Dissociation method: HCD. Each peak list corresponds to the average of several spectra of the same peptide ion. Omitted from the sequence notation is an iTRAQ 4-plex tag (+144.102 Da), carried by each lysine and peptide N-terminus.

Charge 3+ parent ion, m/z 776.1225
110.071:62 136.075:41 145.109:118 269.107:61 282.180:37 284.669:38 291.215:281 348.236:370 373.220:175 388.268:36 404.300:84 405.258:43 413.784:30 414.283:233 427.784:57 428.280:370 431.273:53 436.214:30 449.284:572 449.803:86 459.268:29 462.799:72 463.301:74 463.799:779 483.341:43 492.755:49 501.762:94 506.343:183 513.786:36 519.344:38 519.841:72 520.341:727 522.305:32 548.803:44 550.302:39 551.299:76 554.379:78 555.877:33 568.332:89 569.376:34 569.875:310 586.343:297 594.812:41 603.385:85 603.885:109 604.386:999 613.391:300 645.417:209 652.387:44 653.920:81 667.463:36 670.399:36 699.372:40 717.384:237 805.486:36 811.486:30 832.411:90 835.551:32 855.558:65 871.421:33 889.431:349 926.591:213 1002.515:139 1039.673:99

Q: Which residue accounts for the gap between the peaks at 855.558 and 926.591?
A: For a gap of 71.033, the match is alanine (A), with residue mass 71.037.

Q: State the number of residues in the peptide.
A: It contains 18 residues.

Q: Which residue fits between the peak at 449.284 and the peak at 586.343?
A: Subtraction gives 137.059, which matches the residue mass of histidine (H) (137.059).

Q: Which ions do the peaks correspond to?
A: 291.22 y1+, 348.24 y2+, 449.28 y3+, 586.34 y4+, 717.38 y5+, 832.41 y6+, 889.43 y7+, 1002.52 y8+, 501.76 y8++, 551.30 y9++, 594.81 y10++, 373.22 b2+, 645.42 b3+, 855.56 b5+, 428.28 b5++, 926.59 b6+, 463.80 b6++, 1039.67 b7+, 520.34 b7++, 569.88 b8++, 613.39 b9++, 805.49 b13++, 431.27 y3-H2O+, 568.33 y4-H2O+, 284.67 y4-H2O++, 699.37 y5-H2O+, 871.42 y7-H2O+, 436.21 y7-H2O++, 492.76 y8-H2O++, 604.39 b9-H2O++, 653.92 b10-H2O++, 269.11 internal MH, 282.18 internal PIA, 483.34 internal KPI, 554.38 internal KPIA, 110.07 imm H, 145.11 intact tag

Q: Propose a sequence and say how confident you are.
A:
* IDKPIAIVSVLGDMHTGK	secure